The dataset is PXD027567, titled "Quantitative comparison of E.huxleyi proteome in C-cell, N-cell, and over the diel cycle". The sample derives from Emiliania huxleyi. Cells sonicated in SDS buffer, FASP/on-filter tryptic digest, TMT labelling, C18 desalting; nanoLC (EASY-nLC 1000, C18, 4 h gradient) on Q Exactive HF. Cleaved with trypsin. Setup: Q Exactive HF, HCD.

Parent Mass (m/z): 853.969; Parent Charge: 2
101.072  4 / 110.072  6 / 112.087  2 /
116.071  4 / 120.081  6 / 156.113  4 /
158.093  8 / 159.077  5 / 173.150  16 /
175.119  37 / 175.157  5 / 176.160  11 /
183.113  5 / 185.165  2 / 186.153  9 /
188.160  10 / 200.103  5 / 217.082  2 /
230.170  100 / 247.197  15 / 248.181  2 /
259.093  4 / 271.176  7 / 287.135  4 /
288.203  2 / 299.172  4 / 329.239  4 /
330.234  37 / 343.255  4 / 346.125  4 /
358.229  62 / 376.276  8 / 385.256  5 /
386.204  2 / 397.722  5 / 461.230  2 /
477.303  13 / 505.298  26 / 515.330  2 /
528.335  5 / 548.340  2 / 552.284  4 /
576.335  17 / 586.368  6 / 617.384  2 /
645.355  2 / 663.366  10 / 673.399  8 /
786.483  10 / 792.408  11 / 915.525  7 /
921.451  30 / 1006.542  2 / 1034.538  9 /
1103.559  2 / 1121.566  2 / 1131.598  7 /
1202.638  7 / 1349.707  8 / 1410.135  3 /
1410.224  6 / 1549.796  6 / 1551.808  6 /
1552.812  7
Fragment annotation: 101.072 (imm(Q)) | 112.087 (imm(R-NH3)) | 120.081 (imm(F)) | 158.093 (y1-NH3) | 159.077 (int(AS)) | 175.119 (y1) | 200.103 (int(AQ)) | 217.082 (int(SE)) | 230.170 (intact tag) | 259.093 (int(EE)) | 271.176 (y2-NH3) | 287.135 (int(SAQ)) | 288.203 (y2) | 299.172 (int(AQV)) | 330.234 (a1) | 346.125 (int(SEE)) | 358.229 (b1) | 386.204 (int(SAQV)) | 477.303 (a2) | 505.298 (b2) | 515.330 (y4) | 548.340 (a3) | 576.335 (b3) | 586.368 (y5) | 645.355 (b4-H2O) | 663.366 (b4) | 673.399 (y6) | 786.483 (y7) | 792.408 (b5) | 915.525 (y8) | 921.451 (b6) | 1006.542 (a7) | 1034.538 (b7) | 1103.559 (b8-H2O) | 1121.566 (b8) | 1131.598 (y10) | 1202.638 (y11) | 1349.707 (y12)
Candidate sequences:
* [TMT6plex]-QFASEEISAQVLR (secure)
Chemical formula: C72[13C]4H124N19[15N]O24
Calculated mass: 1705.9202 Da
Bonds covered: 11 of 12
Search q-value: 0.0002
From protein: Chaperone protein dnaK (dnaK, Q4G366)
Organism: Emiliania huxleyi